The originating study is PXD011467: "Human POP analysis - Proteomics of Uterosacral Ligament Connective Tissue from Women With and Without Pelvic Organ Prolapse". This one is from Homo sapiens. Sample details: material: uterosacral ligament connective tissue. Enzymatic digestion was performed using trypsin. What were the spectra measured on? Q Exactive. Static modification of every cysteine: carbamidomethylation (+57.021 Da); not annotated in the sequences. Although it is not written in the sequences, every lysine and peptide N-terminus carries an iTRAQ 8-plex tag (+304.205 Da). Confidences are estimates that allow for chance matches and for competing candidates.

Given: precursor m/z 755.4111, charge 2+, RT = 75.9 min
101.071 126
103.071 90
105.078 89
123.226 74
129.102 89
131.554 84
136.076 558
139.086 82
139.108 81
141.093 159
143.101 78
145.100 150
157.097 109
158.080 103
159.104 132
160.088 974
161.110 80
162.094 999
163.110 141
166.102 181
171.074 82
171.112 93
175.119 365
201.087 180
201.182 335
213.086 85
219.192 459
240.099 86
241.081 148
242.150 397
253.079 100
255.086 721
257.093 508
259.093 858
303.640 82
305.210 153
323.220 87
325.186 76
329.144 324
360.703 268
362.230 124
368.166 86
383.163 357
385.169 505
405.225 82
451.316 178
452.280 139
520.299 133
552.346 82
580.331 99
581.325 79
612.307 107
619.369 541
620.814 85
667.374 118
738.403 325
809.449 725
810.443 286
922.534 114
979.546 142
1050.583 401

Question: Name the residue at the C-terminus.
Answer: Alanine, symbol A.

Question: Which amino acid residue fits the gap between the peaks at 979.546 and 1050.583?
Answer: They sit 71.037 apart, and that matches alanine (A) (residue mass 71.037).

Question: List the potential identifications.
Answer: FQSAAIGALQEA (prob. 0.99)

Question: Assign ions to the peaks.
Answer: imm Q 101.07; y2-H2O 201.09; whole tag 305.21; y3-H2O 329.14; b1 452.28; a2 552.35; b2 580.33; b3 667.37; b4 738.40; b5 809.45; b6 922.53; b7 979.55; b8 1050.58

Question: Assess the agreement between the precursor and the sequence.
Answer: The m/z should be 755.4144 in theory, so the error is -4.3 ppm.

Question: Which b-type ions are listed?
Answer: b1, b2, b3, b4, b5, b6, b7 and b8.

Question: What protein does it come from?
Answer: Histone H3.3 (H3-3A, P84243), residues 85 to 96 (other genes whose proteins hold it: 2).